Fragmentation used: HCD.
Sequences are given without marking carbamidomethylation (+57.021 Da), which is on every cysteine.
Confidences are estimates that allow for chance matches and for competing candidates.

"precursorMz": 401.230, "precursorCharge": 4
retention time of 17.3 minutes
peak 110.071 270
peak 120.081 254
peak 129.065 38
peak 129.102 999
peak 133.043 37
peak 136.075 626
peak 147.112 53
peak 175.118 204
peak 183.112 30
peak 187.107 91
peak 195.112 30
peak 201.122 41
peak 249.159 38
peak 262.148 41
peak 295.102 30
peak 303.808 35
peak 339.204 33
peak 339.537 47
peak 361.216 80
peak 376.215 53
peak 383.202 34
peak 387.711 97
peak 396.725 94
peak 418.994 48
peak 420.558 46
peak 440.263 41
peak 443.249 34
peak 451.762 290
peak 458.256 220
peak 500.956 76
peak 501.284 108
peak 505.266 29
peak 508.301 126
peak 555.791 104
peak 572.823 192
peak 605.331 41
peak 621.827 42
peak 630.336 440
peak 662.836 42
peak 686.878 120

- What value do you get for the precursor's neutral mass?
  The calculation (m/z − 1.00728) × 4 returns 1600.891 Da.

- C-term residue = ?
  R (arginine).

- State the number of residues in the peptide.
  Peptide length = 13 residues.

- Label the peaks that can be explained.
  175.118,y1 +R
262.148,y2 +S
361.216,y3 +V
387.711,y6^2+ +RQE
451.762,y7^2+ +K
508.301,y8^2+ +L
339.204,y8^3+
572.823,y9^2+ +E
630.336,y10^2+ +D
420.558,y10^3+
686.878,y11^2+ +L
500.956,y12^3+ +K
458.256,b4
443.249,y7-NH3^2+
621.827,y10-NH3^2+
396.725,precursor-H2O^4+
187.107,internal VS

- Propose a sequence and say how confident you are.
  TKLDELKRQEVSR [very high, 99%]

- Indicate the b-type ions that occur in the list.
  b4.

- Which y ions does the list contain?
  y1, y2, y3, y6, y7, y8, y9, y10, y11 and y12.

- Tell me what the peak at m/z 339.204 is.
  The peak at m/z 339.204 comes from y8^3+, that is, the last 8 residues (LKRQEVSR), charge 3+.

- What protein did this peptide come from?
  Nucleobindin-1 (NUCB1, Q02818), residues 98 to 110.